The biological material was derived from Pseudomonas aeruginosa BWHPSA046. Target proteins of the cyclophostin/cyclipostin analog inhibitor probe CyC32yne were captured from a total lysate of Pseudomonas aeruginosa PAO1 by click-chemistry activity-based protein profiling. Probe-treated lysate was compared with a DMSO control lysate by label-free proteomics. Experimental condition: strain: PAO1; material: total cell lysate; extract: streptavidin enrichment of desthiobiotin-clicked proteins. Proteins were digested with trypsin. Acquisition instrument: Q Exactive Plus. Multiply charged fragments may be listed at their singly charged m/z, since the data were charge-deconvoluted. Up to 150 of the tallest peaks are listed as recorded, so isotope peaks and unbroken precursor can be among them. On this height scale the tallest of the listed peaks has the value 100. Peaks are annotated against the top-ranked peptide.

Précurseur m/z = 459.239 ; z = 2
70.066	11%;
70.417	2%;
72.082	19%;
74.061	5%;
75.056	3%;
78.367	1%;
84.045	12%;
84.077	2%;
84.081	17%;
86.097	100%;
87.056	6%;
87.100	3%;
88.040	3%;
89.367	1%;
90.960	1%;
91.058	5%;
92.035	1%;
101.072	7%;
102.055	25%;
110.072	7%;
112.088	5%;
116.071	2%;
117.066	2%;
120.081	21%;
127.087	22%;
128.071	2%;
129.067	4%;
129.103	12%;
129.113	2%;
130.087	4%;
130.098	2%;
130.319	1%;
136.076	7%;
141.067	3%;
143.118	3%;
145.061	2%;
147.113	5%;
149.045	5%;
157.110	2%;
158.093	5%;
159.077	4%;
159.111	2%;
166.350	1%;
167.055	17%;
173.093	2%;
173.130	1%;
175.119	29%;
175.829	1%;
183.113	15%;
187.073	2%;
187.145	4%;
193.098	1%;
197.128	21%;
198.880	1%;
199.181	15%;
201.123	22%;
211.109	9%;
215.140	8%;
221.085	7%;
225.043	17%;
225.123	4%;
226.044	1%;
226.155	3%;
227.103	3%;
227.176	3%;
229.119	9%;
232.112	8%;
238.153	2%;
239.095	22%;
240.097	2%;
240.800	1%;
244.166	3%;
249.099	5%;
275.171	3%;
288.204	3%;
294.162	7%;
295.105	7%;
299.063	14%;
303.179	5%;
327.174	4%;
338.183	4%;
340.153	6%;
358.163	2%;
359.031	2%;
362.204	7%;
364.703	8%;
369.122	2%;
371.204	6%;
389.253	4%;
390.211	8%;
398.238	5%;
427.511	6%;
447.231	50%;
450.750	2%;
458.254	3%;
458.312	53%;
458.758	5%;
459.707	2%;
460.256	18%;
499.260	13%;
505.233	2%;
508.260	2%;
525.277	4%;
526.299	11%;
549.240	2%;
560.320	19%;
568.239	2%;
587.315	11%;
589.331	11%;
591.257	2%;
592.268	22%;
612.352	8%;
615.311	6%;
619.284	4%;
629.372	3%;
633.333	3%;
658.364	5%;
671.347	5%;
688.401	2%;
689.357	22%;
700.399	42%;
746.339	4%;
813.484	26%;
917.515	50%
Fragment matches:
175.119,y1
303.179,y3
390.211,y4
447.231,y5
560.320,y6
689.357,y7
229.119,b2
358.163,b3
157.110,y1-H2O
158.093,y1-NH3
671.347,y7-H2O
211.109,b2-H2O
340.153,b3-H2O
102.055,a1
201.123,a2
72.082,imm. V
84.045,imm. E-H2O
86.097,imm. L/I
112.088,imm. R-NH3
129.113,imm. R
87.100,imm. L/I iso1
Peptide call: EVELGSGAR - 0.99
Calculated mass: 916.4614 Da | Bonds covered: 6 of 8 | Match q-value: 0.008 | Observed mass: 916.463 Da | Order not fixed by the main ion series: E1-V2, G7-A8